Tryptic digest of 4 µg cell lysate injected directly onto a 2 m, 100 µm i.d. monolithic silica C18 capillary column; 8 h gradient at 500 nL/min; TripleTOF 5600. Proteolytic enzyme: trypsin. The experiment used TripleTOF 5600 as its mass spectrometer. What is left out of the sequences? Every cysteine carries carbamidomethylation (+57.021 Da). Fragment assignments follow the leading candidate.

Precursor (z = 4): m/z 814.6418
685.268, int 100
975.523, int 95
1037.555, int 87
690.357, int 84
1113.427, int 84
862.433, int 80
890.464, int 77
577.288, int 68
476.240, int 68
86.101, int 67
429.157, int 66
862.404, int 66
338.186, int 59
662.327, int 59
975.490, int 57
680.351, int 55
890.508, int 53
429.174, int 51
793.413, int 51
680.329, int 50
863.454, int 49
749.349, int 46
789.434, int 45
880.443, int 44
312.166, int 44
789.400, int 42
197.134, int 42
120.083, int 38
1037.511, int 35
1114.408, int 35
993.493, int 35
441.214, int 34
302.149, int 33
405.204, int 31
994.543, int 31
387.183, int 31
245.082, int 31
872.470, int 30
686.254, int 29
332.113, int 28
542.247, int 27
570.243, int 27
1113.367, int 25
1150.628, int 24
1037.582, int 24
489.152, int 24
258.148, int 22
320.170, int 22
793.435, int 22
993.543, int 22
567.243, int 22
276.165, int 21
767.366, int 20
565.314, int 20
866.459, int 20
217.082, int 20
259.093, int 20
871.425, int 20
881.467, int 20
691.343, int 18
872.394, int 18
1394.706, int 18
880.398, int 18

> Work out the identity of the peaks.
120.083 (immonium F) | 217.082 (int(SE)) | 258.148 (y2-H2O) | 259.093 (int(EE)) | 320.170 (b3-H2O) | 338.186 (b3) | 387.183 (y3-H2O) | 405.204 (y3) | 476.240 (y4) | 542.247 (int(PSEDI)) | 565.314 (b5) | 570.243 (int(PVDEE)) | 577.288 (y5) | 662.327 (b6-H2O) | 680.329 (b6) | 685.268 (int(PVDEED)) | 690.357 (y6) | 789.434 (y7) | 793.413 (b7) | 862.433 (b8-H2O) | 872.470 (y8-H2O) | 880.443 (b8) | 975.523 (b9-H2O) | 993.543 (b9) | 1037.555 (y9) | 1150.628 (y10) | 1394.706 (y12)

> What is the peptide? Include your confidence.
1. ISHLNDLSIPVDEEDPSEDIFTVLTAEEK (confidence 0.99)